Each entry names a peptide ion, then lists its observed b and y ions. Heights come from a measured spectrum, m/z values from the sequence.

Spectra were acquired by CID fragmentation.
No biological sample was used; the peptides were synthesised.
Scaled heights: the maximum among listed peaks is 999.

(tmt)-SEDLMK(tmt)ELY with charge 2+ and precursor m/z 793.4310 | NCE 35
317.20 20 b1
446.24 70 b2
513.30 10 y6²⁺
561.27 440 b3
581.83 150 b6²⁺
646.35 999 b7²⁺
674.36 120 b4
702.89 719 b8²⁺
781.47 60 y4
805.40 40 b5
912.51 70 y5
1025.59 390 y6
1140.62 80 y7
1269.66 30 y8

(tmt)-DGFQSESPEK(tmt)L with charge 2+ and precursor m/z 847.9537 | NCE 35
345.20 599 b1
402.22 30 b2
489.36 250 y2
549.29 80 b3
618.40 30 y3
677.35 160 b4
715.46 380 y4
764.38 70 b5
782.41 559 b10²⁺
802.49 410 y5
893.42 290 b6
931.53 70 y6
980.45 230 b7
1018.56 220 y7
1146.62 70 y8
1206.55 200 b9
1293.69 40 y9
1350.71 999 y10

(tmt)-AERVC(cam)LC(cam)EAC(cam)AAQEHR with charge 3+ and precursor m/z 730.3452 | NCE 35
293.68 80 b3²⁺
301.21 30 b1
312.18 320 y2
320.66 10 y5²⁺
343.21 30 b4²⁺
423.23 50 b5²⁺
430.25 80 b2
436.20 10 y7²⁺
441.22 40 y3
471.71 50 y8²⁺
479.77 30 b6²⁺
559.79 110 b7²⁺
569.28 120 y4
586.35 30 b3
616.25 50 y10²⁺
624.31 410 b8²⁺
640.32 160 y5
659.83 150 b9²⁺
672.79 90 y11²⁺
685.42 50 b4
711.35 230 y6
739.84 220 b10²⁺
775.36 310 b11²⁺
802.34 30 y13²⁺
810.88 340 b12²⁺
845.45 20 b5
871.38 190 y7
874.91 450 b13²⁺
880.39 80 y14²⁺
939.43 999 b14²⁺
942.42 270 y8
944.91 70 y15²⁺
958.53 40 b6
1007.96 360 b15²⁺
1071.46 80 y9
1118.56 10 b7
1231.49 60 y10
1247.61 30 b8
1318.64 40 b9
1344.58 10 y11
1549.71 10 b11
1620.75 30 b12
1877.85 10 b14

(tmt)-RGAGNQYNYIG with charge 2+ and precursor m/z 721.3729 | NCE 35
386.27 10 b1
407.23 20 b6²⁺
488.76 50 b7²⁺
514.33 10 b3
545.78 380 b8²⁺
571.35 10 b4
627.31 999 b9²⁺
629.29 20 y5
683.86 549 b10²⁺
685.39 40 b5
813.45 30 b6
976.52 40 b7
1090.56 60 b8
1253.62 40 b9

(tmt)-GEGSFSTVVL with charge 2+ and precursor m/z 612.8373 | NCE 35
231.17 318 y2
707.36 45 b5
895.44 91 b7
994.50 999 b8

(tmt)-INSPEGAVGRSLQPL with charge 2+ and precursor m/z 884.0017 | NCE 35
343.25 60 b1
457.30 80 b2
544.33 80 b3
605.84 60 b10²⁺
641.38 10 b4
649.36 40 b11²⁺
705.90 50 b12²⁺
713.43 10 y6
770.42 999 b5
818.45 70 b14²⁺
827.45 230 b6
869.52 40 y8
898.48 80 b7
940.56 20 y9
997.55 280 b8
1054.57 20 b9
1126.62 10 y11
1223.67 200 y12
1310.71 70 y13
1410.79 30 b12
1424.75 160 y14
1538.85 70 b13

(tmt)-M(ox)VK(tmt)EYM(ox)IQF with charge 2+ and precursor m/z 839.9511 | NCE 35
294.14 36 y2
377.21 48 b1
407.23 24 y3
476.27 36 b2
481.79 71 b4²⁺
554.26 24 y4
563.32 131 b5²⁺
602.32 24 y7²⁺
636.84 428 b6²⁺
651.85 12 y8²⁺
693.38 773 b7²⁺
717.33 48 y5
757.41 999 b8²⁺
962.57 95 b4
1125.64 83 b5
1203.63 71 y7
1272.67 48 b6
1302.70 71 y8
1385.76 95 b7

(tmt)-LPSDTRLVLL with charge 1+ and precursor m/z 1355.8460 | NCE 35
613.44 20 y5
642.37 80 b4
714.49 999 y6
829.51 20 y7
899.51 80 b6
1012.60 30 b7
1013.60 90 y9
1111.67 70 b8
1224.75 170 b9

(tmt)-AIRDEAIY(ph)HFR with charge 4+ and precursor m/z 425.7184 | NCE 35
175.12 100 y1
230.13 140 y3²⁺
285.70 50 b3²⁺
301.21 30 b1
322.19 480 y2
339.15 10 y7³⁺
343.21 310 b4²⁺
351.64 160 y4²⁺
377.49 10 y8³⁺
408.18 589 y5²⁺
414.29 220 b2
429.53 20 y9³⁺
443.25 629 b6²⁺
459.25 280 y3
460.23 300 b9³⁺
499.80 999 b7²⁺
508.22 50 y7²⁺
509.25 40 b10³⁺
565.74 70 y8²⁺
621.31 280 b8²⁺
685.42 10 b4
689.84 40 b9²⁺
700.33 30 y10²⁺
702.28 180 y4
815.36 10 y5
885.50 10 b6
998.58 10 b7

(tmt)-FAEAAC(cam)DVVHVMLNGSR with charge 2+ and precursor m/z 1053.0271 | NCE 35
319.17 10 y3
377.24 200 b1
433.22 60 y4
448.28 190 b2
546.30 110 y5
577.32 500 b3
648.36 310 b4
665.33 180 b10²⁺
677.34 380 y6
693.83 10 y12²⁺
714.86 110 b11²⁺
719.39 280 b5
729.35 30 y13²⁺
764.87 20 y14²⁺
776.41 250 y7
780.38 100 b12²⁺
836.92 50 b13²⁺
864.91 40 y16²⁺
879.42 140 b6
893.94 50 b14²⁺
913.47 739 y8
922.46 40 b15²⁺
965.97 20 b16²⁺
994.45 999 b7
1012.54 390 y9
1093.52 380 b8
1111.60 789 y10
1192.59 519 b9
1226.63 150 y11
1329.65 290 b10
1386.66 270 y12
1428.71 190 b11
1457.70 310 y13
1528.74 380 y14
1559.75 90 b12
1657.78 110 y15
1672.84 40 b13
1728.82 150 y16
1786.88 10 b14
1843.90 10 b15
1930.94 30 b16

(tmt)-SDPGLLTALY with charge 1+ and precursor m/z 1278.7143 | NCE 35
432.23 140 b2
586.30 20 b4
699.39 100 b5
812.47 130 b6
847.49 80 y8
913.52 80 b7
984.56 200 b8
1097.64 999 b9

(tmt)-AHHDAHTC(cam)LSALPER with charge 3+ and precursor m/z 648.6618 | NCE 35
288.17 20 b3²⁺
301.21 30 b1
304.16 10 y2
336.69 20 y6²⁺
345.68 80 b4²⁺
381.20 60 b5²⁺
401.21 180 y3
438.27 120 b2
449.73 160 b6²⁺
473.24 50 y8²⁺
500.25 90 b7²⁺
514.30 100 y4
523.77 20 y9²⁺
575.33 90 b3
580.27 150 b8²⁺
585.34 180 y5
592.30 210 y10²⁺
627.82 500 y11²⁺
636.81 450 b9²⁺
672.37 430 y6
680.32 30 b10²⁺
685.33 40 y12²⁺
690.35 999 b4
715.84 230 b11²⁺
753.86 80 y13²⁺
761.39 180 b5
772.39 230 b12²⁺
785.45 200 y7
820.91 30 b13²⁺
822.39 70 y14²⁺
885.43 140 b14²⁺
898.45 60 b6
945.48 260 y8
1046.53 320 y9
1183.59 20 y10
1254.63 10 y11
1369.65 10 y12

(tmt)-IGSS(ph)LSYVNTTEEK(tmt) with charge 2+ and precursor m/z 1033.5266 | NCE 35
343.25 133 b1
376.28 999 y1
400.28 120 b2
487.31 147 b3
505.32 200 y2
606.82 40 y8²⁺
634.36 67 y3
650.34 53 y9²⁺
654.31 80 b4
706.88 93 y10²⁺
735.41 386 y4
767.39 67 b5
790.38 40 y11²⁺
833.89 93 y12²⁺
836.46 200 y5
854.42 120 b6
862.40 226 y13²⁺
950.50 413 y6
1017.49 306 b7
1049.57 133 y7
1116.55 93 b8
1212.63 226 y8
1230.60 80 b9
1299.66 226 y9
1331.64 27 b10
1412.75 240 y10
1432.69 27 b11
1561.73 27 b12
1579.75 27 y11
1666.78 13 y12
1690.78 120 b13
1723.80 40 y13

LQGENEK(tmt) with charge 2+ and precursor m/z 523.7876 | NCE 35
242.15 260 b2
299.17 30 b3
376.28 350 y1
403.22 30 y5²⁺
428.21 90 b4
467.25 110 y6²⁺
505.32 190 y2
542.26 40 b5
619.36 280 y3
671.30 50 b6
748.40 60 y4
805.43 999 y5